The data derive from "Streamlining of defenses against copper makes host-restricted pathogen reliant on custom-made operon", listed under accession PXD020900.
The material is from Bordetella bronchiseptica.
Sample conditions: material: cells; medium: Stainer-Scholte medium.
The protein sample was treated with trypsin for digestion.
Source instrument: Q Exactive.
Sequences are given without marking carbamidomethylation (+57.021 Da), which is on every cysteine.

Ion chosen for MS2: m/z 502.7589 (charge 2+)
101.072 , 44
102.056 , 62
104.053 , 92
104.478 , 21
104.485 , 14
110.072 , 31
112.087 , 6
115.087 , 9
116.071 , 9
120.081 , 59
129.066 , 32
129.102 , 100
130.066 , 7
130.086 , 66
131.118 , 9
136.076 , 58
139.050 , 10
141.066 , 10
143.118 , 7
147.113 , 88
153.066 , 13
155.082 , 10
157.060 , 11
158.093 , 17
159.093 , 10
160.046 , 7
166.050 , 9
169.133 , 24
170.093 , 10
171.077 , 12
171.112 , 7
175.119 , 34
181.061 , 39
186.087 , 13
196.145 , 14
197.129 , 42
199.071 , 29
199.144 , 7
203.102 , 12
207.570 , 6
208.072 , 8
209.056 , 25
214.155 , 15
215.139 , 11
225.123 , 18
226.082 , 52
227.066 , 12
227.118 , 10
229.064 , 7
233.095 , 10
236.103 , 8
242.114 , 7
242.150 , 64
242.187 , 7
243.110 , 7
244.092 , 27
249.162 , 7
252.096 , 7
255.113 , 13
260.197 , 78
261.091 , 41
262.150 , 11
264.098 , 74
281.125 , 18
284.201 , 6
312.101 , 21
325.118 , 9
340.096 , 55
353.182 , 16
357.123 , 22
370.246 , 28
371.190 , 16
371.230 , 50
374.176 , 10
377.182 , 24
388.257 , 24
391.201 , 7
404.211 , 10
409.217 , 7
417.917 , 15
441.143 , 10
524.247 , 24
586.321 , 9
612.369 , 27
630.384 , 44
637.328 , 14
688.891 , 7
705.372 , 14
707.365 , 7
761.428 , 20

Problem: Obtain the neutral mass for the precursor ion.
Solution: Taking the proton mass 1.00728 off the m/z and then multiplying by 2 gives 1003.503 Da.

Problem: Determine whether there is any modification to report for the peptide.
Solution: No.

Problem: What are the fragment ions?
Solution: [(147.113, "y1 +K"), (260.197, "y2 +L"), (388.257, "y3 +Q"), (630.384, "y5 +EL"), (761.428, "y6 +M"), (244.092, "b2 +EN"), (129.102, "y1-H2O"), (130.086, "y1-NH3"), (242.187, "y2-H2O"), (370.246, "y3-H2O"), (371.230, "y3-NH3"), (612.369, "y5-H2O"), (226.082, "b2-H2O"), (227.066, "b2-NH3"), (357.123, "b3-H2O"), (102.056, "a1"), (374.176, "int MEL"), (101.072, "immonium Q"), (104.053, "immonium M")]

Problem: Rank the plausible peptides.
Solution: ENMELQLK 0.99

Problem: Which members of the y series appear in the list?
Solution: y1, y2, y3, y5 and y6.

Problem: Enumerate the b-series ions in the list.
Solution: b2.

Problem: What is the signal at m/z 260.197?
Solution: m/z 260.197 is labelled y2, which refers to the last 2 residues (LK), charge 1+.